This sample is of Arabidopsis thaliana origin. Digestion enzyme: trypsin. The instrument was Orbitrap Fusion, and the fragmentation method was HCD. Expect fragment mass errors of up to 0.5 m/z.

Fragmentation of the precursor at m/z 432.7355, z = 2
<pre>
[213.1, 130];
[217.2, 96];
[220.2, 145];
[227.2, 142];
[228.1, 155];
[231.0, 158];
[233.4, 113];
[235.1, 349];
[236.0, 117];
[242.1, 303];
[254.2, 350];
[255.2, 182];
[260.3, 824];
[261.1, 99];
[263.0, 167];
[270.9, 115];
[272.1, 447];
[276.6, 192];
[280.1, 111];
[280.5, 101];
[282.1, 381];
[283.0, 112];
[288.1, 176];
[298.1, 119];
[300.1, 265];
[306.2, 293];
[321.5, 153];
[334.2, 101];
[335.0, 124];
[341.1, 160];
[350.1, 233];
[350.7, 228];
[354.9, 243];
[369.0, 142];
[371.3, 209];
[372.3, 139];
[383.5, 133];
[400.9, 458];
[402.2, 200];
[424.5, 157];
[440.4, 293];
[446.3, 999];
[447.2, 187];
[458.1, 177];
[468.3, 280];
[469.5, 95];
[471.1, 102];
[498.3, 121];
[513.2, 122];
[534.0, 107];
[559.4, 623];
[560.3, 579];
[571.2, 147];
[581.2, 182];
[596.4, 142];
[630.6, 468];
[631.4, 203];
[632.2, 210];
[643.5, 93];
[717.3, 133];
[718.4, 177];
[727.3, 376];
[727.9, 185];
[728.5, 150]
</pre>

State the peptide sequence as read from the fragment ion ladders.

The neutral mass calculated from the precursor m/z 432.7355 and charge 2+ is 863.456 Da.

For the y series, read from the C-terminus and start from water plus a proton (19.018):
y2 260.3: +241.3 = a gap, perhaps K/Q + L/I
y3 446.3: +186.0 = W
y4 559.4: +113.1 = L/I
y5 630.6: +71.2 = A
Last y -> MH+ (whole peptide): 233.9 = residues left unassigned

b series, reading in from the N-terminus, initial value a proton (1.007):
b 235.1: +234.1 = residues left unassigned
b 306.2: +71.1 = A
b 718.4: +412.2 = residues left unassigned
Taking water and the last b ion from MH+ leaves 128.1 = K/Q

b 718.4 plus y 260.3 differs from the neutral mass plus two protons by 113.2 = L/I

Putting the steps together: (234.1 Da)ALWL(K/Q). This is not a full sequence. L is written for L/I.

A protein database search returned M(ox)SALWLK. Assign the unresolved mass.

Gap 234.1 -> M(ox)S (234.067)
Whole peptide: calculated 863.458 Da, measured 863.456.

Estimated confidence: 99%
Matched peaks: y3 at 446.3; y2 at 260.3; y4 at 559.4; y5 at 630.6; b2 at 235.1; y2-H2O at 242.1; b3 at 306.2; y5 isotope at 631.4; y3 isotope at 447.2; b6 at 718.4; b3-H2O at 288.1; b2-H2O at 217.2